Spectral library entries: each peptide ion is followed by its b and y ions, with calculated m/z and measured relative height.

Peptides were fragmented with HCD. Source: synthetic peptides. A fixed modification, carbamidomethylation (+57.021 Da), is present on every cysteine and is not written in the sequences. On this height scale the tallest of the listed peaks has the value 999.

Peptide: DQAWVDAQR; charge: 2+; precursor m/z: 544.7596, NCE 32
175.119	175	y1
244.093	999	b2
245.124	4	y4++
303.178	34	y2
315.130	410	b3
374.215	414	y3
387.698	11	y6++
489.242	451	y4
501.209	46	b4
588.310	727	y5
600.278	18	b5
774.389	784	y6
845.426	763	y7

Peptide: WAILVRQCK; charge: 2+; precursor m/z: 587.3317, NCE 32
147.113	133	y1
258.124	999	b2
307.143	72	y2
371.208	239	b3
402.231	90	y6++
435.202	20	y3
458.773	381	y7++
484.292	27	b4
494.292	166	y8++
514.279	12	b8++
591.303	239	y4
690.372	400	y5
739.461	33	b6
803.456	778	y6
867.520	29	b7
916.540	650	y7
987.577	379	y8
1027.551	35	b8

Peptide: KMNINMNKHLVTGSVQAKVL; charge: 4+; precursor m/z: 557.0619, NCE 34
132.102	703	y1
215.655	20	y4++
231.170	420	y2
260.143	157	b2
279.684	160	y5++
301.160	36	b5++
329.218	180	y6++
359.265	640	y3
371.188	52	b9+++
374.186	199	b3
430.302	999	y4
441.906	40	b11+++
475.588	52	b12+++
487.270	303	b4
494.595	76	b13+++
523.606	146	b14+++
556.279	488	b9++
558.361	978	y5
599.315	203	b16+++
601.313	159	b5
612.821	769	b10++
662.355	485	b11++
699.715	45	y19+++
712.879	188	b12++
741.389	171	b13++
744.461	51	y7
784.905	740	b14++
801.483	85	y8
834.440	224	b15++
846.396	79	b7
898.469	68	b16++
902.531	113	y9
926.527	34	y17++
933.987	80	b17++
974.491	112	b8

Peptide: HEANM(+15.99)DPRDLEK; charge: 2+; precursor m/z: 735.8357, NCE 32
147.113	19	y1
267.109	373	b2
276.155	12	y2
338.146	50	b3
389.239	26	y3
452.189	31	b4
484.206	4	b8++
504.266	13	y4
541.720	16	b9++
567.266	4	y9++
598.262	7	b10++
599.224	14	b5
602.785	12	y10++
662.783	49	b11++
667.306	37	y11++
714.251	414	b6
757.420	999	y6
872.447	8	y7
1019.483	15	y8
1082.432	15	b9
1133.526	28	y9
1195.516	6	b10
1204.563	121	y10
1333.605	39	y11